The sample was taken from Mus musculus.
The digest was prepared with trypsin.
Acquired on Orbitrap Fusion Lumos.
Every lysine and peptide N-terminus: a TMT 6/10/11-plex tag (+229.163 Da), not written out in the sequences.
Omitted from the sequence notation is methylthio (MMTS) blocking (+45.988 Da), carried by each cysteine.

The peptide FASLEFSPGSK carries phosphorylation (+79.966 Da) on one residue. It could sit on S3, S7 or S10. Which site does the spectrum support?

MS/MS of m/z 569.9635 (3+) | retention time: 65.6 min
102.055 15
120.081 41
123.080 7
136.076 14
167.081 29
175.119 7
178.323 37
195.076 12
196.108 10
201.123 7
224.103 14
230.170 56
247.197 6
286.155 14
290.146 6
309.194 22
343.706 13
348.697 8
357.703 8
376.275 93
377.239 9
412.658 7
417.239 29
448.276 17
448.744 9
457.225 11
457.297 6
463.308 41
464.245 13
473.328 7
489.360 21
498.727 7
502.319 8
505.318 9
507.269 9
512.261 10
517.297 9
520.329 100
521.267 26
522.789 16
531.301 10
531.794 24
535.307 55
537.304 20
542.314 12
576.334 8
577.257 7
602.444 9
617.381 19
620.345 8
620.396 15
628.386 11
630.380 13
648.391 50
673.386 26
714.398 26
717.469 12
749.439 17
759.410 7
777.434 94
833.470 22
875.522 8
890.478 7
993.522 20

Fits S7, not S10: y4++ at 309.194, y2 at 463.308 and y3 at 520.329. Fits S7, not S3: b3 at 535.307, b4 at 648.391 and b5 at 777.434. FASLEFS[+79.9663]PGSK, with S7 as the site.

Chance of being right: 99%
Annotated peaks: 376.275 = y1, 463.308 = y2, 520.329 = y3, 617.381 = y4, 309.194 = y4++, 377.239 = b1, 448.276 = b2, 535.307 = b3, 648.391 = b4, 777.434 = b5, 502.319 = y3-H2O, 343.706 = y5-H3PO4++, 833.470 = y6-H3PO4, 417.239 = y6-H3PO4++, 457.225 = y6-H2O++, 517.297 = b3-H2O, 630.380 = b4-H2O, 993.522 = b7-H3PO4, 620.396 = a4, 749.439 = a5, 537.304 = precursor-H3PO4+++, 201.123 = internal SL, 102.055 = immonium E, 120.081 = immonium F, 230.170 = intact tag